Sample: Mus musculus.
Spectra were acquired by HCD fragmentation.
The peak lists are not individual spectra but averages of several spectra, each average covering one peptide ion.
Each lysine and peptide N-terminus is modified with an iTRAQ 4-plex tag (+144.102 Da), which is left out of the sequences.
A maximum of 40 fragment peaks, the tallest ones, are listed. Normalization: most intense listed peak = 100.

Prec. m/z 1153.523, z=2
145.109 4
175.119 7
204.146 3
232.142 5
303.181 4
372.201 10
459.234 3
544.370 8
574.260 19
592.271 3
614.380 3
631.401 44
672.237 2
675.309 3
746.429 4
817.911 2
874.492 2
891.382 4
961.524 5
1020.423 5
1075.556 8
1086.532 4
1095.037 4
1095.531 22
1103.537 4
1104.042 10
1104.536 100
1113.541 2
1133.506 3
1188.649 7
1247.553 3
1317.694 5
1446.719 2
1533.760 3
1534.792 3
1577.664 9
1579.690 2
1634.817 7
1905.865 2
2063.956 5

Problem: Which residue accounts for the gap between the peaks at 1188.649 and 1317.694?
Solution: A difference of 129.045 is observed; it matches glutamate (E), residue mass 129.043.

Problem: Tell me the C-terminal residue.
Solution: Arginine (R).

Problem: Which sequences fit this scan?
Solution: SAS(ph)SDTSEELNSQDSPKR
Certainty: highly likely
Not ruled out: SASS(ph)DTSEELNSQDSPKR, less likely

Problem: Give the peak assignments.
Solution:
m/z 145.109: intact tag
m/z 175.119: y1
m/z 204.146: a1
m/z 232.142: b1
m/z 303.181: b2
m/z 372.201: b3-H3PO4
m/z 459.234: b4-H3PO4
m/z 544.370: y3
m/z 574.260: b5-H3PO4
m/z 614.380: y4-NH3
m/z 631.401: y4
m/z 672.237: b5
m/z 675.309: b6-H3PO4
m/z 746.429: y5
m/z 817.911: y13 2+
m/z 874.492: y6
m/z 891.382: b8-H3PO4
m/z 961.524: y7
m/z 1020.423: b9-H3PO4
m/z 1075.556: y8
m/z 1104.536: prec-H3PO4 2+
m/z 1133.506: b10-H3PO4
m/z 1188.649: y9
m/z 1247.553: b11-H3PO4
m/z 1317.694: y10
m/z 1533.760: y12
m/z 1577.664: b14-H3PO4
m/z 1634.817: y13

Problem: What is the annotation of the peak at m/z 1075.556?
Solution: The ion observed at m/z 1075.556 is y8. It represents the last 8 residues (NSQDSPKR), charge 1+.